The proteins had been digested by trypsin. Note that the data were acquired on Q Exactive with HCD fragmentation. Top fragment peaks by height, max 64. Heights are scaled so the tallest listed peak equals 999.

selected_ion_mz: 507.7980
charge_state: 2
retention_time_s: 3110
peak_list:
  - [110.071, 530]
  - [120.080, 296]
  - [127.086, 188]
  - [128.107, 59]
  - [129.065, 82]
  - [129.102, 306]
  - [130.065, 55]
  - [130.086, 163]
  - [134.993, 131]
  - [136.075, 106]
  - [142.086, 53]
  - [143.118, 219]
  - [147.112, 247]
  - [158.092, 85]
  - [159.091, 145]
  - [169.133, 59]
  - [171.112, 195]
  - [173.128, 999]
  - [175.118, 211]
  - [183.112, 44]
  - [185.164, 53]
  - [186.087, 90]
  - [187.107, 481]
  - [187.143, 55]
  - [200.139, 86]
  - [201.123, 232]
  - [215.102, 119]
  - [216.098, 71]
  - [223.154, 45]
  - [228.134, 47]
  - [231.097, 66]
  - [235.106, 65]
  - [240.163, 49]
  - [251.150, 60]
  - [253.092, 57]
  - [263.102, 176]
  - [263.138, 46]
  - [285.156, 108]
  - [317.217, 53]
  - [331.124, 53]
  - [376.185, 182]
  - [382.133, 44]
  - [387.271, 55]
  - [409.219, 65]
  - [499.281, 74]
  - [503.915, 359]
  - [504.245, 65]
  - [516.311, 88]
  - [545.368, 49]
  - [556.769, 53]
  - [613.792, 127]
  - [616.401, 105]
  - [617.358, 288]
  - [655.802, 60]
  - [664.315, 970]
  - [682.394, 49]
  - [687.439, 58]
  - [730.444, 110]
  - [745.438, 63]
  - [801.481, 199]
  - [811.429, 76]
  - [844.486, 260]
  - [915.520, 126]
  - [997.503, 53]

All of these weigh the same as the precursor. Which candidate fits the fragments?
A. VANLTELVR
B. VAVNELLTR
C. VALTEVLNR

Option A. The b and y ion matches total 10 for A, 4 for B and 4 for C.

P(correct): 0.99
Matched peaks: y5 at 617.358 | y7 at 844.486 | a2 at 143.118 | y1 at 175.118 | b2 at 171.112 | y8 at 915.520 | y6 at 730.444 | b3 at 285.156 | y4 at 516.311 | y1-NH3 at 158.092 | b5 at 499.281 | y3 at 387.271